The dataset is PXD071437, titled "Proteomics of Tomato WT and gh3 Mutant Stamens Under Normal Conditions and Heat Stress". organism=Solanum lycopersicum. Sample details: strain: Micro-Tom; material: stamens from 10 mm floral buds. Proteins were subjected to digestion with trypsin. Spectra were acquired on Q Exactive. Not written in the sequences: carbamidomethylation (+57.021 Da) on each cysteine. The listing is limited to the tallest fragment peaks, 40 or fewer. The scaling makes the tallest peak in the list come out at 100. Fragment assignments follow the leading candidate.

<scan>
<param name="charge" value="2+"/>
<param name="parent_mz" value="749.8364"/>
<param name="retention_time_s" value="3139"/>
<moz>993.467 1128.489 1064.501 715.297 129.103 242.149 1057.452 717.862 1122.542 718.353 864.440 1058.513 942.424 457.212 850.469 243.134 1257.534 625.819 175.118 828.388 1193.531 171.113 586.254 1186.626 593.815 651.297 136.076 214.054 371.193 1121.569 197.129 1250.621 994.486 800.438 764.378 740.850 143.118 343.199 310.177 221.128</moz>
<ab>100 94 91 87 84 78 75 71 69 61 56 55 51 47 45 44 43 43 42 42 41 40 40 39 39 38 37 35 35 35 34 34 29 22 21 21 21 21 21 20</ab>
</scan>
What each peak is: 310.177: y2 | 457.212: y3 | 586.254: y4 | 715.297: y5 | 828.388: y6 | 942.424: y7 | 1057.452: y8 | 1128.489: y9 | 1257.534: y10 | 242.149: b3 | 371.193: b4 | 129.103: y1-H2O | 651.297: y5-CH4SO | 764.378: y6-CH4SO | 1193.531: y10-CH4SO | 343.199: a4 | 136.076: imm Y
Possible identities:
#1 AGLEADNLEEM[+15.9949]YK: 0.90
PTMs: oxidation on M11
Explained intensity: 45%
Bond coverage: 9 of 12
Taxon: Solanum lycopersicum
Precursor neutral mass: 1497.658 Da